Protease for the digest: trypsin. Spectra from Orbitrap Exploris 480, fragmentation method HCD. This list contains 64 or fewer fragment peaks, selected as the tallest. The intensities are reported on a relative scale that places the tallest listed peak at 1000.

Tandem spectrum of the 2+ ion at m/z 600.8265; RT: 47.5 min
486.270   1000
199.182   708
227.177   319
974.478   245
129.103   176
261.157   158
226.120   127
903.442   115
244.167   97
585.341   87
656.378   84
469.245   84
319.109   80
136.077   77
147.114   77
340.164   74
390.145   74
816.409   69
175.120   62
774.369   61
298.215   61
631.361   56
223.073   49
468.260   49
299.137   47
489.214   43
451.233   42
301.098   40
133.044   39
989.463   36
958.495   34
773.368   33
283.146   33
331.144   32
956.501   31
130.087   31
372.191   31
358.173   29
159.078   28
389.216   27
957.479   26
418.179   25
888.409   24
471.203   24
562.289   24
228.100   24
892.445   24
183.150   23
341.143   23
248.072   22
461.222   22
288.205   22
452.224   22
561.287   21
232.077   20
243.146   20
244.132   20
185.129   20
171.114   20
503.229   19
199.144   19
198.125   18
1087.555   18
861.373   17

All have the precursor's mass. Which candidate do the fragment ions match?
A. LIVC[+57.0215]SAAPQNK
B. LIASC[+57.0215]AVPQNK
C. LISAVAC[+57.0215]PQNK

B. Compare the matched b and y ions: 7 for A, 13 for B and 8 for C.

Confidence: 99%
Fragment assignments: 129.103 -> y1-H2O, 130.087 -> y1-NH3, 133.044 -> Imm-C(cam), 147.114 -> y1, 159.078 -> internal AS, 171.114 -> internal AV, 185.129 -> internal IA, 198.125 -> internal PQ-CO, 199.182 -> a2, 226.120 -> internal PQ, 227.177 -> b2, 232.077 -> internal C[+57.0215]A, 243.146 -> y2-H2O, 244.132 -> y2-NH3, 248.072 -> internal SC[+57.0215], 261.157 -> y2, 298.215 -> b3, 301.098 -> internal ASC[+57.0215]-H2O, 319.109 -> internal ASC[+57.0215], 331.144 -> internal C[+57.0215]AV, 340.164 -> internal PQN, 372.191 -> y3-NH3, 389.216 -> y3, 390.145 -> internal ASC[+57.0215]A, 418.179 -> internal SC[+57.0215]AV, 452.224 -> y8 2+, 468.260 -> y4-H2O, 469.245 -> y4-NH3, 486.270 -> y4, 585.341 -> y5, 656.378 -> y6, 816.409 -> y7, 903.442 -> y8, 974.478 -> y9, 1087.555 -> y10